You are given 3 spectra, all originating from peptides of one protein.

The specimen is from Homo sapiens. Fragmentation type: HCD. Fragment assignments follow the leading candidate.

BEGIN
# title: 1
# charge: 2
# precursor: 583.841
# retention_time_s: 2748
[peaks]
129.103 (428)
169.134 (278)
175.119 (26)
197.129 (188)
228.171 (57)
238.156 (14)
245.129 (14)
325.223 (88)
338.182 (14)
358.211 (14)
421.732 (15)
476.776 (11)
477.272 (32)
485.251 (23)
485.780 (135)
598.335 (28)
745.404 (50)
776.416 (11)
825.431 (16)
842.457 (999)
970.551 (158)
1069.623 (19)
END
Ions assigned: {"y1": 175.12, "y2": 338.18, "y3": 485.25, "y4": 598.34, "y5": 745.40, "y6": 842.46, "y6(2+)": 421.73, "y7": 970.55, "y7(2+)": 485.78, "y8": 1069.62, "b2": 197.13, "b3": 325.22, "y6-NH3": 825.43, "a2": 169.13, "VK internal": 228.17, "PF internal": 245.13, "PFL internal": 358.21}
Shortlist:
  PVKPFLFYR | secure, 99%

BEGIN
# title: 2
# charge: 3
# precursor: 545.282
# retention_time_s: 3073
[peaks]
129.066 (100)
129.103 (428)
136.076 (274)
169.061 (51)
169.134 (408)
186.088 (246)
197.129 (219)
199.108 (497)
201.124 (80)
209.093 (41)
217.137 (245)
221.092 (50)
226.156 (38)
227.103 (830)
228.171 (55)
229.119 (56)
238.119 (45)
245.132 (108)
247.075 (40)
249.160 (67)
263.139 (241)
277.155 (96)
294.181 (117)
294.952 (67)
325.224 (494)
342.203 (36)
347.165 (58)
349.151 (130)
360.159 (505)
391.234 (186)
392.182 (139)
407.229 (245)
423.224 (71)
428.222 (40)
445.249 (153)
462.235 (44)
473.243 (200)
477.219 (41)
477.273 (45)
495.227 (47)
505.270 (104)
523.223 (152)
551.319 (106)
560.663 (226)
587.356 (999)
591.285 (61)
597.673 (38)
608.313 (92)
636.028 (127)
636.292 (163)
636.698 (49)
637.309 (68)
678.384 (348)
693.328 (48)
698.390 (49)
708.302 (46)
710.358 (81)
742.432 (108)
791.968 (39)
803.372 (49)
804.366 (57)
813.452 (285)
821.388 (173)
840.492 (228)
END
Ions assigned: {"y2": 263.14, "y3": 391.23, "y5": 587.36, "y5(2+)": 294.18, "y7": 813.45, "y7(2+)": 407.23, "b2": 245.13, "b3": 360.16, "b4": 473.24, "b6": 693.33, "b7": 821.39, "y6-H2O": 698.39, "b7-H2O": 803.37, "b7-NH3": 804.37, "a2": 217.14, "a4": 445.25, "PVK internal": 325.22, "YGQ internal": 349.15, "DLY internal": 392.18, "PEPV internal": 423.22, "LYGQ internal": 462.24, "MDLY internal": 523.22, "PEPVK internal": 551.32, "Y immonium": 136.08}
Shortlist:
  IMDLYGQPEPVKPF | secure, 99%

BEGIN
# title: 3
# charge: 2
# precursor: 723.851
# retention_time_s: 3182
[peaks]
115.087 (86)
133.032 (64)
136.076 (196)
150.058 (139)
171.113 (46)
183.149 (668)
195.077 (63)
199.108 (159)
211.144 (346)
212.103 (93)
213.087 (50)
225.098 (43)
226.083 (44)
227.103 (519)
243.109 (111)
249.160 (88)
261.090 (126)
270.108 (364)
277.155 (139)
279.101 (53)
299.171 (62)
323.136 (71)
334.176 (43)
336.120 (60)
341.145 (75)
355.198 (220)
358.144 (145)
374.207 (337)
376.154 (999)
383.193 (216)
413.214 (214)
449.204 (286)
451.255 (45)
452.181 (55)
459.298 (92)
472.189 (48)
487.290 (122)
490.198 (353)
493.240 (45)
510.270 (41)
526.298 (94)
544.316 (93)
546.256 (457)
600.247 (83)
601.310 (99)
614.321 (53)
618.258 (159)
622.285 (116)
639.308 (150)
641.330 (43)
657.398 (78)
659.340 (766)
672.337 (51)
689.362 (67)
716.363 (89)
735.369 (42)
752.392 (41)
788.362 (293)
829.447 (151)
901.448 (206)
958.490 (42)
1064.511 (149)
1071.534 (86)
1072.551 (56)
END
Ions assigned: {"y1": 150.06, "y2": 279.10, "y3": 376.15, "y4": 490.20, "y5": 618.26, "y7": 788.36, "y8": 901.45, "y9": 1064.51, "b3": 270.11, "b4": 383.19, "b5": 546.26, "b6": 659.34, "b7": 716.36, "b8": 829.45, "y2-H2O": 261.09, "y3-H2O": 358.14, "y4-H2O": 472.19, "y5-H2O": 600.25, "b6-H2O": 641.33, "a4": 355.20, "LG internal": 171.11, "PI-CO internal": 183.15, "PE-CO internal": 199.11, "PI internal": 211.14, "NP internal": 212.10, "DP internal": 213.09, "PE internal": 227.10, "QN internal": 243.11, "IY-CO internal": 249.16, "IY internal": 277.16, "GIQ internal": 299.17, "NPE-H2O internal": 323.14, "YLG internal": 334.18, "NPE internal": 341.15, "PIY internal": 374.21, "GIQN internal": 413.21, "PIYL internal": 487.29, "PIYLG internal": 544.32, "PIYLGI internal": 657.40, "Y immonium": 136.08}
Shortlist:
  GDPIYLGIQNPEM | secure, 99%

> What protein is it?
Interleukin-36 gamma (IL36G, Q9NZH8).

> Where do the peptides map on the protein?
GDPIYLGIQNPEM (72-84), IMDLYGQPEPVKPF (104-117), PVKPFLFYR (113-121).

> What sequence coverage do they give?
A total of 31 of 169 residues (18%).